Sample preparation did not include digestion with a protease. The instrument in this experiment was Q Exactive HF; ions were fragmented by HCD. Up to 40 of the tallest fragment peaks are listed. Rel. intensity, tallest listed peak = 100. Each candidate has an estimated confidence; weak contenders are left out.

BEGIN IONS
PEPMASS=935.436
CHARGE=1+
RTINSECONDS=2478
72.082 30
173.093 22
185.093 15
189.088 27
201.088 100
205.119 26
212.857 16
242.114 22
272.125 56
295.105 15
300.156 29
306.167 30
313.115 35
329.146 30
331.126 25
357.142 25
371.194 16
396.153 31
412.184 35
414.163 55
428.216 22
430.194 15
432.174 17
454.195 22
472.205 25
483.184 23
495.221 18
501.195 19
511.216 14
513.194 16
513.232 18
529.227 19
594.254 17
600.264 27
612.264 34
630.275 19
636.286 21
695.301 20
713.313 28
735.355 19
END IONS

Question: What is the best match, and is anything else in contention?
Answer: AEVGDGTTSV
Confidence in the match: firm, 99%

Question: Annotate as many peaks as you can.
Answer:
72.082: immonium V
173.093: a2
189.088: internal TS
201.088: b2
205.119: y2
272.125: internal VGD
300.156: b3
306.167: y3
329.146: internal VGDG
331.126: internal GDGT
454.195: b5-H2O
472.205: b5
511.216: b6-H2O
529.227: b6
612.264: b7-H2O
630.275: b7
636.286: y7
713.313: b8-H2O
735.355: y8

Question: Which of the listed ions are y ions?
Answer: y2, y3, y7 and y8.